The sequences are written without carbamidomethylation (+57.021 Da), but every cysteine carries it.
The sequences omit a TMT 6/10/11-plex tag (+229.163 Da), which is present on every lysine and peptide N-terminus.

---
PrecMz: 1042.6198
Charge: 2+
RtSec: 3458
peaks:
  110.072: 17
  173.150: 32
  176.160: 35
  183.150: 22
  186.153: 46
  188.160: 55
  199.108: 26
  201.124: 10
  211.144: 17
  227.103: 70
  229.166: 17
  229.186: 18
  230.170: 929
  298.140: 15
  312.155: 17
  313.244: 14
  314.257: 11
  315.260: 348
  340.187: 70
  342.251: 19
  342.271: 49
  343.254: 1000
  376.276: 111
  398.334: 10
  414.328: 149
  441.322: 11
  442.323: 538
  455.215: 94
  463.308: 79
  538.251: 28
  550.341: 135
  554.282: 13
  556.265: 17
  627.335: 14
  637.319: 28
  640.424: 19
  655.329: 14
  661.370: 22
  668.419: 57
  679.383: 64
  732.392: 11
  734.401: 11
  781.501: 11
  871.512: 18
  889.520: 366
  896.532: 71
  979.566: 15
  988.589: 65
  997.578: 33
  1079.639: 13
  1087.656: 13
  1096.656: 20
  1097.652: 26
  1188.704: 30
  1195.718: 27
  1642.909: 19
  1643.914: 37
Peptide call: LVPELDTVVPLESSK
P(correct): 0.99
PTMs: only the fixed ones
Bond coverage: 12 of 14
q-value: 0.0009
Protein: Propionyl-CoA carboxylase beta chain, mitochondrial (Pccb, Q99MN9)
Location: 300-314
Taxon: Mus musculus
Measured neutral mass: 2083.225 Da
Residues the ladder does not order: P3-E4, P10-L11
Assigned peaks:
m/z 183.150: internal-PL-CO
m/z 199.108: internal-PE-CO
m/z 201.124: internal-TV
m/z 211.144: internal-PL
m/z 227.103: internal-PE
m/z 230.170: intact tag
m/z 315.260: a1+
m/z 340.187: internal-PEL
m/z 343.254: b1+
m/z 376.276: y1+
m/z 414.328: a2+
m/z 442.323: b2+
m/z 455.215: internal-PELD
m/z 463.308: y2+
m/z 550.341: y3+
m/z 556.265: internal-PELDT
m/z 640.424: a4+
m/z 655.329: internal-PELDTV
m/z 661.370: y4-H2O+
m/z 668.419: b4+
m/z 679.383: y4+
m/z 781.501: b5+
m/z 871.512: y6-H2O+
m/z 889.520: y6+
m/z 896.532: b6+
m/z 979.566: b7-H2O+
m/z 988.589: y7+
m/z 997.578: b7+
m/z 1087.656: y8+
m/z 1096.656: b8+
m/z 1097.652: b8+ isotope
m/z 1188.704: y9+
m/z 1195.718: b9+
m/z 1642.909: y13+
m/z 1643.914: y13+ isotope

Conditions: The sample originates from Mus musculus. Experimental condition: strain: C57BL/6 background; material: tibialis anterior muscle; health: mixed: healthy and Duchenne muscular dystrophy models; time: 80 weeks of age; multiplexed genotypes: wild type, mdx, mdx52 (3 mice each); fraction: IEF fraction 28. enzyme=trypsin. Fragmentation by HCD; spectra measured on Q Exactive.